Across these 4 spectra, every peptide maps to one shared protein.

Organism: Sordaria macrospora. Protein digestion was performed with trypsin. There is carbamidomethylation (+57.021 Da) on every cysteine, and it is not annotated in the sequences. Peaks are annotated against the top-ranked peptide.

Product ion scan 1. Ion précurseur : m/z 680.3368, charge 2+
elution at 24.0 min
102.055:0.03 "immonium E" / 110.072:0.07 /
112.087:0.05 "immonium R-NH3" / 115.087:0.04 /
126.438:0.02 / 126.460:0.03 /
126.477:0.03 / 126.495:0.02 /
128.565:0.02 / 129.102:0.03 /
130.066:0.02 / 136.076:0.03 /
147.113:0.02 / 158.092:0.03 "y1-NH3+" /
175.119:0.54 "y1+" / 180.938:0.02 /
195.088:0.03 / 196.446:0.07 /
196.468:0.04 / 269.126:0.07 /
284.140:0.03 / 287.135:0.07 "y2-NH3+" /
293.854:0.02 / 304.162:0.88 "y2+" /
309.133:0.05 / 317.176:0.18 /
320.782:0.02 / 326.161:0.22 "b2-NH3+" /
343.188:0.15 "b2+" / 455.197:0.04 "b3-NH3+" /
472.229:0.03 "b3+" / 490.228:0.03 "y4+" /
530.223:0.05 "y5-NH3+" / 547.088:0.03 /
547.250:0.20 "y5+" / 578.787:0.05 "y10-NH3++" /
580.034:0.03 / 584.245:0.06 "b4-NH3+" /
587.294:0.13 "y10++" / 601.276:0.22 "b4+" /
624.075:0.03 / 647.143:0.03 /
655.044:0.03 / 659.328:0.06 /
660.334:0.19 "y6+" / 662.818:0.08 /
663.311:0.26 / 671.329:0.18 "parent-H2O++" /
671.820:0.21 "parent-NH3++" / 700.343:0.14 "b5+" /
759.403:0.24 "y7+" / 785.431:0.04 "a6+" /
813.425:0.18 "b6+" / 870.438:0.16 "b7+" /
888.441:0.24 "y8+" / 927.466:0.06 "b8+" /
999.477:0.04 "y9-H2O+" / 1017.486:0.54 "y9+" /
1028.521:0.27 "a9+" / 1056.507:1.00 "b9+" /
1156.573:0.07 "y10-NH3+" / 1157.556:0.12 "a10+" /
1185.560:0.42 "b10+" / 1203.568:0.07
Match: WREEVLGGEER
Confidence in the match: secure
Competing matches: none

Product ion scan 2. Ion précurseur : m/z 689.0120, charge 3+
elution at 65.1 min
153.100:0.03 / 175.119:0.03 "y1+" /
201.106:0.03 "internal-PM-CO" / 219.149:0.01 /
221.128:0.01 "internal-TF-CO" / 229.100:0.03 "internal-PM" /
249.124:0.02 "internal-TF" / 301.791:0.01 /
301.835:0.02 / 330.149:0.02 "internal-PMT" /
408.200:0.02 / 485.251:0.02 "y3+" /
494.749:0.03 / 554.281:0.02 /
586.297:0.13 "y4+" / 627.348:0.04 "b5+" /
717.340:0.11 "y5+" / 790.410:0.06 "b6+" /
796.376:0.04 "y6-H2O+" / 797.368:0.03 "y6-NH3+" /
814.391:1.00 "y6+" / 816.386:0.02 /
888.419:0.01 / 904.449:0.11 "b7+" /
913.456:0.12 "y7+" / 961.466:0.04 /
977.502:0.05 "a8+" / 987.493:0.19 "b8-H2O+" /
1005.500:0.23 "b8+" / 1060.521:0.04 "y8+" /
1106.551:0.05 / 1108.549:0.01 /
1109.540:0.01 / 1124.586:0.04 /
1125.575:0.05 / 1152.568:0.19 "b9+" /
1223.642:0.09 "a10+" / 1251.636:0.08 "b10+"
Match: VLREEYNTFVPMTFYR
Confidence in the match: secure
Competing matches: none

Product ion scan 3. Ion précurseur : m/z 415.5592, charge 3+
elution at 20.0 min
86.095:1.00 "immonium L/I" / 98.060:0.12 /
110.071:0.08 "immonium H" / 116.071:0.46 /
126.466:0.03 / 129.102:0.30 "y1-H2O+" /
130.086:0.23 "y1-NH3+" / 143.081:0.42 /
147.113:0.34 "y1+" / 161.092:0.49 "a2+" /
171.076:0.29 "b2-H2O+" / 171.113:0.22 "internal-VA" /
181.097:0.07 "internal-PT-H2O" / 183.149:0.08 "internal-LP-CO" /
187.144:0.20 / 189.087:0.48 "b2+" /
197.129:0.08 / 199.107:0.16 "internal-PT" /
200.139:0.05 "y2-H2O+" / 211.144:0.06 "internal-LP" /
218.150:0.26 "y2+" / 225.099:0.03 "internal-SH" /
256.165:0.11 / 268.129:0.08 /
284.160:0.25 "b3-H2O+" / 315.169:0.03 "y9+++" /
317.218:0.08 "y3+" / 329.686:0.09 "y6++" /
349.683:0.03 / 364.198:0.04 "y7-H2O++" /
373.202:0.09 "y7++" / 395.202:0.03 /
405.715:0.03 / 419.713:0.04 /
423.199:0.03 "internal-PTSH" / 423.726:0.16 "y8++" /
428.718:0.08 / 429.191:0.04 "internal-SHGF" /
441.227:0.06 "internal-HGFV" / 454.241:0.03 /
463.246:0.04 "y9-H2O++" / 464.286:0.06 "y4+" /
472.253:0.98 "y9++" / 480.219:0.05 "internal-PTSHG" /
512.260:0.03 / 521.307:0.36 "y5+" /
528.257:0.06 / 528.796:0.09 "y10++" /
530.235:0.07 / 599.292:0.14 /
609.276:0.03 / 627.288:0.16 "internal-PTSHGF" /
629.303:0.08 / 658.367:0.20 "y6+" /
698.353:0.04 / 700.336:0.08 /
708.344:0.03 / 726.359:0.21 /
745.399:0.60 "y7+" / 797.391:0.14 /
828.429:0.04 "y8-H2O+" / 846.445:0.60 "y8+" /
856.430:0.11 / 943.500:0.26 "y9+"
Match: STLPTSHGFVAK
Confidence in the match: secure
Competing matches: none

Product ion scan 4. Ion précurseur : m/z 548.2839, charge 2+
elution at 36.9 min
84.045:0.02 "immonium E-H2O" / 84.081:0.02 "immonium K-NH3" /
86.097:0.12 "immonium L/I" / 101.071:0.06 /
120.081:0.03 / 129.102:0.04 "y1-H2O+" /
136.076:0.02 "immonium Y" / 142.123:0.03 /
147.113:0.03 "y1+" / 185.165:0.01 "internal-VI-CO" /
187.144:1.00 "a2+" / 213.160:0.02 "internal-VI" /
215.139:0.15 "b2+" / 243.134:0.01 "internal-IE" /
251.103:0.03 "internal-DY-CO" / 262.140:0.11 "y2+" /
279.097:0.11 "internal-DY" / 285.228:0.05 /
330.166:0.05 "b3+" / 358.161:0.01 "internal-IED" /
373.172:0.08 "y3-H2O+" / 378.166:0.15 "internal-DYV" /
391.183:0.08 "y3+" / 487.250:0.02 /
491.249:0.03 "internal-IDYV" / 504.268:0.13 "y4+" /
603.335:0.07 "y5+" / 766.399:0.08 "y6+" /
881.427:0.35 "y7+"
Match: TIDYVIEDK
Confidence in the match: secure
Competing matches: none

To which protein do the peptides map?
Aminotransferase class V domain-containing protein (SMACR_07302, A0A8S8ZNT8).

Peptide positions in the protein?
TIDYVIEDK (139-147), STLPTSHGFVAK (269-280), WREEVLGGEER (320-330), VLREEYNTFVPMTFYR (415-430).

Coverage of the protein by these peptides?
48 of the 470 residues, or 10%.